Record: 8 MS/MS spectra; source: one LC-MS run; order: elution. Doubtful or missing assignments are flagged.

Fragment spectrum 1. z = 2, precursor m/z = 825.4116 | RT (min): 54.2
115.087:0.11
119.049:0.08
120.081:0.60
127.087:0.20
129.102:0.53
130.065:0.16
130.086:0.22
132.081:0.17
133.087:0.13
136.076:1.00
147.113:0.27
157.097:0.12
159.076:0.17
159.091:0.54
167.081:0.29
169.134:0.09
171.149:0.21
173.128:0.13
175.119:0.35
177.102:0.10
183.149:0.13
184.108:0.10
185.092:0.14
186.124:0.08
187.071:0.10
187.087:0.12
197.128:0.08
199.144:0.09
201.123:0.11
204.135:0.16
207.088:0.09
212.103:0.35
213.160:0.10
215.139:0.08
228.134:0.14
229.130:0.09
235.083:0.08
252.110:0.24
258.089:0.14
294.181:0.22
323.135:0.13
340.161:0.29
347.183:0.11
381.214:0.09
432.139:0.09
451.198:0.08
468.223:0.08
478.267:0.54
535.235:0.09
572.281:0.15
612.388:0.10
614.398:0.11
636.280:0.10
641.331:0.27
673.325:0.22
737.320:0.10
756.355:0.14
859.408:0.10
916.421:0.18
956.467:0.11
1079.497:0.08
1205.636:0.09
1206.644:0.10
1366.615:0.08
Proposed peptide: HNLEFINVFTDDGK via the M+1 peak
Match confidence: 65%
Fragment ions:
115.087:0.11 [unassigned]
119.049:0.08 [unassigned]
120.081:0.60 [imm(F)]
127.087:0.20 [unassigned]
129.102:0.53 [y1-H2O]
130.065:0.16 [unassigned]
130.086:0.22 [y1-NH3]
132.081:0.17 [unassigned]
133.087:0.13 [unassigned]
136.076:1.00 [unassigned]
147.113:0.27 [y1]
157.097:0.12 [unassigned]
159.076:0.17 [unassigned]
159.091:0.54 [unassigned]
167.081:0.29 [unassigned]
169.134:0.09 [unassigned]
171.149:0.21 [unassigned]
173.128:0.13 [unassigned]
175.119:0.35 [unassigned]
177.102:0.10 [unassigned]
183.149:0.13 [unassigned]
184.108:0.10 [unassigned]
185.092:0.14 [unassigned]
186.124:0.08 [y2-H2O]
187.071:0.10 [unassigned]
187.087:0.12 [unassigned]
197.128:0.08 [unassigned]
199.144:0.09 [unassigned]
201.123:0.11 [unassigned]
204.135:0.16 [y2]
207.088:0.09 [unassigned]
212.103:0.35 [unassigned]
213.160:0.10 [unassigned]
215.139:0.08 [unassigned]
228.134:0.14 [unassigned]
229.130:0.09 [unassigned]
235.083:0.08 [b2-NH3]
252.110:0.24 [b2]
258.089:0.14 [unassigned]
294.181:0.22 [unassigned]
323.135:0.13 [unassigned]
340.161:0.29 [unassigned]
347.183:0.11 [b3-H2O]
381.214:0.09 [unassigned]
432.139:0.09 [unassigned]
451.198:0.08 [unassigned]
468.223:0.08 [unassigned]
478.267:0.54 [unassigned]
535.235:0.09 [y5]
572.281:0.15 [unassigned]
612.388:0.10 [unassigned]
614.398:0.11 [unassigned]
636.280:0.10 [unassigned]
641.331:0.27 [unassigned]
673.325:0.22 [unassigned]
737.320:0.10 [unassigned]
756.355:0.14 [unassigned]
859.408:0.10 [unassigned]
916.421:0.18 [unassigned]
956.467:0.11 [unassigned]
1079.497:0.08 [unassigned]
1205.636:0.09 [unassigned]
1206.644:0.10 [unassigned]
1366.615:0.08 [unassigned]

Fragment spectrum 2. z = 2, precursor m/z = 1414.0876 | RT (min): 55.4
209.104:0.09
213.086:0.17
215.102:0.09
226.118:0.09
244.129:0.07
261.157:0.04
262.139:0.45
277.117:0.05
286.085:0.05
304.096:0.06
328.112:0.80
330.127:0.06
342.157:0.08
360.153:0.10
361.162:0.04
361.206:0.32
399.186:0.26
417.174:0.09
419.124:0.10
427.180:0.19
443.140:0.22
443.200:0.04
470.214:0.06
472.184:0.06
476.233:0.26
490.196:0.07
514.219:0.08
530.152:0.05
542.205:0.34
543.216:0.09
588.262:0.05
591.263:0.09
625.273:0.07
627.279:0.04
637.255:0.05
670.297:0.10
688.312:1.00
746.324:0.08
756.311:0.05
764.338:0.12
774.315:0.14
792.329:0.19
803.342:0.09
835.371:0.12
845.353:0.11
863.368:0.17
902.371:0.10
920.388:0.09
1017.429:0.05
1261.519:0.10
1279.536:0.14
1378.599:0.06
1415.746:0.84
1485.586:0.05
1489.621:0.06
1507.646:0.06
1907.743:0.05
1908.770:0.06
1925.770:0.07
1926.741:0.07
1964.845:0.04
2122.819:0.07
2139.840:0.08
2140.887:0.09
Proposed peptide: EGYTGFHAGPFDVEC(+71.04)EDVDPDDVDK
Match confidence: 75%
Fragment ions:
209.104:0.09 [internal HA]
213.086:0.17 [internal DP]
215.102:0.09 [internal DV]
226.118:0.09 [internal AGP]
244.129:0.07 [y2-H2O]
261.157:0.04 [unassigned]
262.139:0.45 [y2]
277.117:0.05 [unassigned]
286.085:0.05 [internal EC(+71.04)-H2O]
304.096:0.06 [internal EC(+71.04)]
328.112:0.80 [internal DPD]
330.127:0.06 [internal DVD]
342.157:0.08 [internal GFH]
360.153:0.10 [internal PFD]
361.162:0.04 [unassigned]
361.206:0.32 [y3]
399.186:0.26 [unassigned]
417.174:0.09 [internal GPFD]
419.124:0.10 [internal C(+71.04)ED]
427.180:0.19 [internal DVDP]
443.140:0.22 [internal DPDD]
443.200:0.04 [internal TGFH]
470.214:0.06 [unassigned]
472.184:0.06 [unassigned]
476.233:0.26 [y4]
490.196:0.07 [b5-H2O]
514.219:0.08 [unassigned]
530.152:0.05 [unassigned]
542.205:0.34 [internal PDDVD]
543.216:0.09 [unassigned]
588.262:0.05 [internal PFDVE]
591.263:0.09 [y5]
625.273:0.07 [unassigned]
627.279:0.04 [unassigned]
637.255:0.05 [b6-H2O]
670.297:0.10 [y6-H2O]
688.312:1.00 [y6]
746.324:0.08 [unassigned]
756.311:0.05 [unassigned]
764.338:0.12 [a7]
774.315:0.14 [b7-H2O]
792.329:0.19 [b7]
803.342:0.09 [y7]
835.371:0.12 [a8]
845.353:0.11 [b8-H2O]
863.368:0.17 [b8]
902.371:0.10 [b9-H2O]
920.388:0.09 [b9]
1017.429:0.05 [b10]
1261.519:0.10 [b12-H2O]
1279.536:0.14 [b12]
1378.599:0.06 [b13]
1415.746:0.84 [unassigned]
1485.586:0.05 [unassigned]
1489.621:0.06 [b14-H2O]
1507.646:0.06 [b14]
1907.743:0.05 [b17-H2O]
1908.770:0.06 [unassigned]
1925.770:0.07 [b17]
1926.741:0.07 [unassigned]
1964.845:0.04 [unassigned]
2122.819:0.07 [unassigned]
2139.840:0.08 [b19]
2140.887:0.09 [unassigned]

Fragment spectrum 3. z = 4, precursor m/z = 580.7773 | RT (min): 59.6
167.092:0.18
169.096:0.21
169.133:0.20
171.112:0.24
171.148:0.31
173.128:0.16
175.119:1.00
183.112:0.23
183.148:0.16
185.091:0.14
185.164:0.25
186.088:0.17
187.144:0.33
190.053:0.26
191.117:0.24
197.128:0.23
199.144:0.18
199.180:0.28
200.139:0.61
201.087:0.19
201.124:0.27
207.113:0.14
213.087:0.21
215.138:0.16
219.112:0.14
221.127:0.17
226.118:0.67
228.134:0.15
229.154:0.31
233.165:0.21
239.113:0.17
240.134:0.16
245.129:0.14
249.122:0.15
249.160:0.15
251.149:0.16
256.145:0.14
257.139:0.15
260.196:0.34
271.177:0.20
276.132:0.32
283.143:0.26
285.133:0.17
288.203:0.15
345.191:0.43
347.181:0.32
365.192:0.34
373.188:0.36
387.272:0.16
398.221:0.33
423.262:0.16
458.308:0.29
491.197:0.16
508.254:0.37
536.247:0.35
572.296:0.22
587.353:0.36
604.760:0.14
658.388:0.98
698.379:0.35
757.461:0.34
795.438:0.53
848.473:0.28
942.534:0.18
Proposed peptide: NIHFEWDHEM(+15.99)GIPGAFYIK
Match confidence: 75%
Fragment ions:
167.092:0.18 [unassigned]
169.096:0.21 [unassigned]
169.133:0.20 [unassigned]
171.112:0.24 [unassigned]
171.148:0.31 [unassigned]
173.128:0.16 [unassigned]
175.119:1.00 [unassigned]
183.112:0.23 [unassigned]
183.148:0.16 [unassigned]
185.091:0.14 [unassigned]
185.164:0.25 [unassigned]
186.088:0.17 [unassigned]
187.144:0.33 [unassigned]
190.053:0.26 [unassigned]
191.117:0.24 [unassigned]
197.128:0.23 [unassigned]
199.144:0.18 [unassigned]
199.180:0.28 [unassigned]
200.139:0.61 [a2]
201.087:0.19 [unassigned]
201.124:0.27 [unassigned]
207.113:0.14 [unassigned]
213.087:0.21 [unassigned]
215.138:0.16 [unassigned]
219.112:0.14 [unassigned]
221.127:0.17 [unassigned]
226.118:0.67 [unassigned]
228.134:0.15 [b2]
229.154:0.31 [unassigned]
233.165:0.21 [unassigned]
239.113:0.17 [unassigned]
240.134:0.16 [unassigned]
245.129:0.14 [unassigned]
249.122:0.15 [unassigned]
249.160:0.15 [unassigned]
251.149:0.16 [unassigned]
256.145:0.14 [unassigned]
257.139:0.15 [unassigned]
260.196:0.34 [y2]
271.177:0.20 [unassigned]
276.132:0.32 [unassigned]
283.143:0.26 [unassigned]
285.133:0.17 [unassigned]
288.203:0.15 [unassigned]
345.191:0.43 [unassigned]
347.181:0.32 [b3-H2O]
365.192:0.34 [b3]
373.188:0.36 [unassigned]
387.272:0.16 [unassigned]
398.221:0.33 [y7++]
423.262:0.16 [y3]
458.308:0.29 [unassigned]
491.197:0.16 [unassigned]
508.254:0.37 [unassigned]
536.247:0.35 [unassigned]
572.296:0.22 [unassigned]
587.353:0.36 [unassigned]
604.760:0.14 [b9++]
658.388:0.98 [unassigned]
698.379:0.35 [y6]
757.461:0.34 [unassigned]
795.438:0.53 [y7]
848.473:0.28 [unassigned]
942.534:0.18 [unassigned]

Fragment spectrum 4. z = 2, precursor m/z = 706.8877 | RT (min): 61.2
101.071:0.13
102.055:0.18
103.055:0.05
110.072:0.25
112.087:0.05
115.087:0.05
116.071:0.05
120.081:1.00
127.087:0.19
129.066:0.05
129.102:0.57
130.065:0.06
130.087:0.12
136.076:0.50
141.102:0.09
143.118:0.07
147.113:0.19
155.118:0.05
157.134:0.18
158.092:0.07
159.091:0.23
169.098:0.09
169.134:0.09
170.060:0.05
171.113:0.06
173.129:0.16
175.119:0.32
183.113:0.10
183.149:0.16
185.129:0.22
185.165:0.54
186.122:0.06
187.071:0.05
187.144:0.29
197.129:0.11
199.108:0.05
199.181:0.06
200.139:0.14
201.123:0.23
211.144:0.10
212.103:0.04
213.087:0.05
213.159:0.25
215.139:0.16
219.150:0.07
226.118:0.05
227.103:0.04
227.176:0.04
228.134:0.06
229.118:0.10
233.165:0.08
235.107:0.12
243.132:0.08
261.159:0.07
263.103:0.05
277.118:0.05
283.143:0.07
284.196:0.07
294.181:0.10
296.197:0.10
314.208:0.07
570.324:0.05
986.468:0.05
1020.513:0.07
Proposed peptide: SIIIDATEYIFK
Match confidence: 85%
Bonds covered: 5 of 11 | Order taken from the database: S1-I2, I4-E8, Y9-I10
Fragment ions:
101.071:0.13 [unassigned]
102.055:0.18 [imm(E)]
103.055:0.05 [unassigned]
110.072:0.25 [unassigned]
112.087:0.05 [unassigned]
115.087:0.05 [unassigned]
116.071:0.05 [unassigned]
120.081:1.00 [imm(F)]
127.087:0.19 [unassigned]
129.066:0.05 [unassigned]
129.102:0.57 [y1-H2O]
130.065:0.06 [unassigned]
130.087:0.12 [y1-NH3]
136.076:0.50 [imm(Y)]
141.102:0.09 [unassigned]
143.118:0.07 [unassigned]
147.113:0.19 [y1]
155.118:0.05 [unassigned]
157.134:0.18 [unassigned]
158.092:0.07 [unassigned]
159.091:0.23 [unassigned]
169.098:0.09 [unassigned]
169.134:0.09 [unassigned]
170.060:0.05 [unassigned]
171.113:0.06 [unassigned]
173.129:0.16 [a2]
175.119:0.32 [unassigned]
183.113:0.10 [b2-H2O]
183.149:0.16 [unassigned]
185.129:0.22 [unassigned]
185.165:0.54 [unassigned]
186.122:0.06 [unassigned]
187.071:0.05 [unassigned]
187.144:0.29 [unassigned]
197.129:0.11 [unassigned]
199.108:0.05 [unassigned]
199.181:0.06 [unassigned]
200.139:0.14 [unassigned]
201.123:0.23 [b2]
211.144:0.10 [unassigned]
212.103:0.04 [unassigned]
213.087:0.05 [unassigned]
213.159:0.25 [unassigned]
215.139:0.16 [unassigned]
219.150:0.07 [unassigned]
226.118:0.05 [unassigned]
227.103:0.04 [unassigned]
227.176:0.04 [unassigned]
228.134:0.06 [unassigned]
229.118:0.10 [unassigned]
233.165:0.08 [unassigned]
235.107:0.12 [unassigned]
243.132:0.08 [unassigned]
261.159:0.07 [unassigned]
263.103:0.05 [unassigned]
277.118:0.05 [unassigned]
283.143:0.07 [unassigned]
284.196:0.07 [unassigned]
294.181:0.10 [y2]
296.197:0.10 [b3-H2O]
314.208:0.07 [b3]
570.324:0.05 [y4]
986.468:0.05 [unassigned]
1020.513:0.07 [unassigned]

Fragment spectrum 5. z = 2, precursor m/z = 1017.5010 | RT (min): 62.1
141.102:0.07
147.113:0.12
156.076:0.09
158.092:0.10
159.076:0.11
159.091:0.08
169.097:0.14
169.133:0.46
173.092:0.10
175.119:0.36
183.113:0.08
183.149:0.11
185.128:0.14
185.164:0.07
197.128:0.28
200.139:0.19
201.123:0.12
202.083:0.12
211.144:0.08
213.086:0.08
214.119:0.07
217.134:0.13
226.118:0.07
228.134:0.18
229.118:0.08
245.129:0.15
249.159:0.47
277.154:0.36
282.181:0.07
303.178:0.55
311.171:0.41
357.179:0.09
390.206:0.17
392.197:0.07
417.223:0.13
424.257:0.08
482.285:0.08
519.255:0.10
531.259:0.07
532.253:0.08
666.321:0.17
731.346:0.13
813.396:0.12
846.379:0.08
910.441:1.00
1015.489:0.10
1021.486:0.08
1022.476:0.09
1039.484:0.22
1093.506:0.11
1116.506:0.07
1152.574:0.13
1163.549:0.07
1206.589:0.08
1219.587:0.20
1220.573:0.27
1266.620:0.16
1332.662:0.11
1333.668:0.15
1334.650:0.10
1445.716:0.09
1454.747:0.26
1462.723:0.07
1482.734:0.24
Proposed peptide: ASSNLDLLGFGIN(+0.98)AENNQR
Match confidence: 90%
Bonds covered: 10 of 18 | Order taken from the database: A1-S2, S3-L7, F10-I12, A14-E15
Fragment ions:
141.102:0.07 [unassigned]
147.113:0.12 [unassigned]
156.076:0.09 [unassigned]
158.092:0.10 [y1-NH3]
159.076:0.11 [b2]
159.091:0.08 [unassigned]
169.097:0.14 [unassigned]
169.133:0.46 [unassigned]
173.092:0.10 [unassigned]
175.119:0.36 [y1]
183.113:0.08 [unassigned]
183.149:0.11 [unassigned]
185.128:0.14 [unassigned]
185.164:0.07 [unassigned]
197.128:0.28 [unassigned]
200.139:0.19 [unassigned]
201.123:0.12 [unassigned]
202.083:0.12 [unassigned]
211.144:0.08 [unassigned]
213.086:0.08 [unassigned]
214.119:0.07 [unassigned]
217.134:0.13 [unassigned]
226.118:0.07 [unassigned]
228.134:0.18 [unassigned]
229.118:0.08 [unassigned]
245.129:0.15 [unassigned]
249.159:0.47 [unassigned]
277.154:0.36 [unassigned]
282.181:0.07 [unassigned]
303.178:0.55 [y2]
311.171:0.41 [unassigned]
357.179:0.09 [unassigned]
390.206:0.17 [unassigned]
392.197:0.07 [unassigned]
417.223:0.13 [y3]
424.257:0.08 [unassigned]
482.285:0.08 [unassigned]
519.255:0.10 [unassigned]
531.259:0.07 [y4]
532.253:0.08 [unassigned]
666.321:0.17 [unassigned]
731.346:0.13 [y6]
813.396:0.12 [unassigned]
846.379:0.08 [y7]
910.441:1.00 [unassigned]
1015.489:0.10 [unassigned]
1021.486:0.08 [unassigned]
1022.476:0.09 [unassigned]
1039.484:0.22 [unassigned]
1093.506:0.11 [unassigned]
1116.506:0.07 [unassigned]
1152.574:0.13 [unassigned]
1163.549:0.07 [y10]
1206.589:0.08 [unassigned]
1219.587:0.20 [unassigned]
1220.573:0.27 [y11]
1266.620:0.16 [unassigned]
1332.662:0.11 [unassigned]
1333.668:0.15 [y12]
1334.650:0.10 [unassigned]
1445.716:0.09 [unassigned]
1454.747:0.26 [unassigned]
1462.723:0.07 [unassigned]
1482.734:0.24 [unassigned]

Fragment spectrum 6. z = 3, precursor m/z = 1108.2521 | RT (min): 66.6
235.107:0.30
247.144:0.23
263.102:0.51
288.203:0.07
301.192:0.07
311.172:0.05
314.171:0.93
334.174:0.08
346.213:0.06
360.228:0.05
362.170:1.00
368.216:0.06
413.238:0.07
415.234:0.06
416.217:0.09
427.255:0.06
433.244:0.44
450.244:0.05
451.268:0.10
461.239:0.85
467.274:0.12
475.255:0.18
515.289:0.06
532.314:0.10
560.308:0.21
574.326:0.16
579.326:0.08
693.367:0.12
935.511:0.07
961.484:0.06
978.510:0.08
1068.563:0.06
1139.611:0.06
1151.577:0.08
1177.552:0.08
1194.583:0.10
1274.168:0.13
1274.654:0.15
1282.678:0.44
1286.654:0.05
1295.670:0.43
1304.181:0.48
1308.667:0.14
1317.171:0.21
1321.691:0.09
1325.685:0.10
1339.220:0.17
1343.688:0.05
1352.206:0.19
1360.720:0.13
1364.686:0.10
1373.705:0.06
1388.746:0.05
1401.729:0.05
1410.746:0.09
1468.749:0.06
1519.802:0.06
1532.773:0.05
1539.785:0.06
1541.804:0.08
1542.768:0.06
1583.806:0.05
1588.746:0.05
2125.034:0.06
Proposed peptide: VVDFVIPVNRPGK(+86.04)FEAFGLSENKNQYLR
Match confidence: 35%
Fragment ions:
235.107:0.30 [unassigned]
247.144:0.23 [unassigned]
263.102:0.51 [unassigned]
288.203:0.07 [y2]
301.192:0.07 [unassigned]
311.172:0.05 [internal PVN]
314.171:0.93 [b3]
334.174:0.08 [unassigned]
346.213:0.06 [unassigned]
360.228:0.05 [internal FVI]
362.170:1.00 [internal VDF]
368.216:0.06 [unassigned]
413.238:0.07 [unassigned]
415.234:0.06 [unassigned]
416.217:0.09 [unassigned]
427.255:0.06 [unassigned]
433.244:0.44 [a4]
450.244:0.05 [unassigned]
451.268:0.10 [y3]
461.239:0.85 [b4]
467.274:0.12 [internal PVNR]
475.255:0.18 [internal DFVI]
515.289:0.06 [unassigned]
532.314:0.10 [a5]
560.308:0.21 [b5]
574.326:0.16 [unassigned]
579.326:0.08 [y4]
693.367:0.12 [y5]
935.511:0.07 [y7]
961.484:0.06 [unassigned]
978.510:0.08 [unassigned]
1068.563:0.06 [unassigned]
1139.611:0.06 [unassigned]
1151.577:0.08 [y9]
1177.552:0.08 [unassigned]
1194.583:0.10 [unassigned]
1274.168:0.13 [unassigned]
1274.654:0.15 [unassigned]
1282.678:0.44 [unassigned]
1286.654:0.05 [unassigned]
1295.670:0.43 [unassigned]
1304.181:0.48 [unassigned]
1308.667:0.14 [unassigned]
1317.171:0.21 [y22-NH3++]
1321.691:0.09 [y11]
1325.685:0.10 [y22++]
1339.220:0.17 [unassigned]
1343.688:0.05 [unassigned]
1352.206:0.19 [unassigned]
1360.720:0.13 [unassigned]
1364.686:0.10 [unassigned]
1373.705:0.06 [y23-NH3++]
1388.746:0.05 [unassigned]
1401.729:0.05 [unassigned]
1410.746:0.09 [unassigned]
1468.749:0.06 [y12]
1519.802:0.06 [unassigned]
1532.773:0.05 [unassigned]
1539.785:0.06 [y13]
1541.804:0.08 [unassigned]
1542.768:0.06 [unassigned]
1583.806:0.05 [unassigned]
1588.746:0.05 [unassigned]
2125.034:0.06 [unassigned]

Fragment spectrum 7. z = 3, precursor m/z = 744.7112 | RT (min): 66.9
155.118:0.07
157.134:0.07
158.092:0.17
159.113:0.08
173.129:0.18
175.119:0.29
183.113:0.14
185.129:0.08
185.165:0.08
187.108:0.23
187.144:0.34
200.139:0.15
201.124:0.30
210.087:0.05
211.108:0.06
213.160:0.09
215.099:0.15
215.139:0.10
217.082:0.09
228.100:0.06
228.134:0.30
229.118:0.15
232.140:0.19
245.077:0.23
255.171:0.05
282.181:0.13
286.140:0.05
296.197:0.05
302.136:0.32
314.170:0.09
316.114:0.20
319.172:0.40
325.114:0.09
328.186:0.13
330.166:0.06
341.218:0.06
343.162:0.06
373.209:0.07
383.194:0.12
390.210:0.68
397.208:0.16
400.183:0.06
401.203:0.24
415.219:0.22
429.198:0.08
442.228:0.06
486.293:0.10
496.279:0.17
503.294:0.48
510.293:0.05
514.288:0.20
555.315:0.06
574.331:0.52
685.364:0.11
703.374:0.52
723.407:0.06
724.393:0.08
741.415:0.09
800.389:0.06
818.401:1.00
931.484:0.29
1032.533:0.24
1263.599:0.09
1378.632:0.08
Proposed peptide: no confident match

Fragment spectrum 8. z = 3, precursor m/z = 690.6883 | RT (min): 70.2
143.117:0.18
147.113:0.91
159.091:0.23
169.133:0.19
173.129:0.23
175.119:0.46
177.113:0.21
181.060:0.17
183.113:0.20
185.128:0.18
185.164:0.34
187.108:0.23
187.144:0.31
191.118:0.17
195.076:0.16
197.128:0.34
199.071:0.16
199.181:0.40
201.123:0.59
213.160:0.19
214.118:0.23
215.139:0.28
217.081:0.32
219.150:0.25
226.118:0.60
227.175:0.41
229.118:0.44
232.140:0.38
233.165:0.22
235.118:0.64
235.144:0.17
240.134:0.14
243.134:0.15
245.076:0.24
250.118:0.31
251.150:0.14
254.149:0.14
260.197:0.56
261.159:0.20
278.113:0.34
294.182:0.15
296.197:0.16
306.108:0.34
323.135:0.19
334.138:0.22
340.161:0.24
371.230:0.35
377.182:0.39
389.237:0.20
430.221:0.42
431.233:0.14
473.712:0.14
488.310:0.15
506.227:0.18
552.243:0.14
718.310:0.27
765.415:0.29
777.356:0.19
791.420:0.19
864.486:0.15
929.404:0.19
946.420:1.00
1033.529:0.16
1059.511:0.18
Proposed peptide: NPQLQDLDIFVNYVEIK plus a sodium ion in place of a proton (+21.982 Da), site not determined
Match confidence: 90%
Fragment ions:
143.117:0.18 [unassigned]
147.113:0.91 [y1]
159.091:0.23 [unassigned]
169.133:0.19 [unassigned]
173.129:0.23 [unassigned]
175.119:0.46 [unassigned]
177.113:0.21 [unassigned]
181.060:0.17 [unassigned]
183.113:0.20 [unassigned]
185.128:0.18 [unassigned]
185.164:0.34 [unassigned]
187.108:0.23 [unassigned]
187.144:0.31 [unassigned]
191.118:0.17 [unassigned]
195.076:0.16 [b2-NH3]
197.128:0.34 [unassigned]
199.071:0.16 [unassigned]
199.181:0.40 [unassigned]
201.123:0.59 [unassigned]
213.160:0.19 [unassigned]
214.118:0.23 [unassigned]
215.139:0.28 [unassigned]
217.081:0.32 [unassigned]
219.150:0.25 [unassigned]
226.118:0.60 [unassigned]
227.175:0.41 [unassigned]
229.118:0.44 [unassigned]
232.140:0.38 [unassigned]
233.165:0.22 [unassigned]
235.118:0.64 [unassigned]
235.144:0.17 [unassigned]
240.134:0.14 [unassigned]
243.134:0.15 [unassigned]
245.076:0.24 [unassigned]
250.118:0.31 [unassigned]
251.150:0.14 [unassigned]
254.149:0.14 [unassigned]
260.197:0.56 [y2]
261.159:0.20 [unassigned]
278.113:0.34 [unassigned]
294.182:0.15 [unassigned]
296.197:0.16 [unassigned]
306.108:0.34 [unassigned]
323.135:0.19 [b3-NH3]
334.138:0.22 [unassigned]
340.161:0.24 [b3]
371.230:0.35 [y3-H2O]
377.182:0.39 [internal VNY]
389.237:0.20 [y3]
430.221:0.42 [unassigned]
431.233:0.14 [unassigned]
473.712:0.14 [unassigned]
488.310:0.15 [y4]
506.227:0.18 [internal NYVE]
552.243:0.14 [unassigned]
718.310:0.27 [b6]
765.415:0.29 [y6]
777.356:0.19 [unassigned]
791.420:0.19 [unassigned]
864.486:0.15 [y7]
929.404:0.19 [b8-NH3]
946.420:1.00 [b8]
1033.529:0.16 [unassigned]
1059.511:0.18 [b9]

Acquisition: The proteins were cleaved with trypsin. Spectra were acquired by HCD fragmentation.